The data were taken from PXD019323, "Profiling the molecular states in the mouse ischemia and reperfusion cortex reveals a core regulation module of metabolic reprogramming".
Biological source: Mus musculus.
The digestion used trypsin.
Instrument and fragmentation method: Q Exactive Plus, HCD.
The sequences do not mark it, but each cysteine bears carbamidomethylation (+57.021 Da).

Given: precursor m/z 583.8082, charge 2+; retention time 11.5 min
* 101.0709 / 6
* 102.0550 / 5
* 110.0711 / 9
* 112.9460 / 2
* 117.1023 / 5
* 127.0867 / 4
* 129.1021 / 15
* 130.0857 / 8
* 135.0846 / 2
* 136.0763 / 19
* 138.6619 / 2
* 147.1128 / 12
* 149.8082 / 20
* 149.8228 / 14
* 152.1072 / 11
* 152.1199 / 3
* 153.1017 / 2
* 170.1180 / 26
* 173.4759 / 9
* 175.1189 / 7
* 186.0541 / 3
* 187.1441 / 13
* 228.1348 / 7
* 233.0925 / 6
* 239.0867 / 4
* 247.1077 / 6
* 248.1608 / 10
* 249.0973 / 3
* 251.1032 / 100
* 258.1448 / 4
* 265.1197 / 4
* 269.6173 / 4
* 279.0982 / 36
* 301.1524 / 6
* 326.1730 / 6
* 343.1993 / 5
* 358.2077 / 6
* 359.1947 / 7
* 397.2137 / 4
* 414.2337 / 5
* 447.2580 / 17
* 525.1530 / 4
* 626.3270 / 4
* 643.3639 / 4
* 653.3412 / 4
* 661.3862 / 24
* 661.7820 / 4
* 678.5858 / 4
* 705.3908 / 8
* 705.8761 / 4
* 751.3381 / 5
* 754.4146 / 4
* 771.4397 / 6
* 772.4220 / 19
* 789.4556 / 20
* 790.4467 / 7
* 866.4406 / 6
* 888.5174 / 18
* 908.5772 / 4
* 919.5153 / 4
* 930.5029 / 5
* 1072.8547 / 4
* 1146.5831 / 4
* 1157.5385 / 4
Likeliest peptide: DYVQK(hib)AQTK (prob. 0.90)
Modifications: hydroxyisobutyrylation on K5
Chemical formula: C51H83N13O18
Intensity explained: 57%
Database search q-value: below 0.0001
Observed mass: 1165.602 Da
Order taken from the database: D1-Y2, A6-Q7
Annotated peaks:
101.0709: imm(Q)
129.1021: y1-H2O
130.0857: y1-NH3
136.0763: imm(Y)
147.1128: y1
228.1348: internal VQ
248.1608: y2
251.1032: a2
279.0982: b2
301.1524: internal AQT
343.1993: internal QK(hib)
358.2077: y3-H2O
359.1947: y3-NH3
414.2337: internal QK(hib)A
447.2580: y4
661.3862: y5
771.4397: y6-H2O
772.4220: y6-NH3
789.4556: y6
888.5174: y7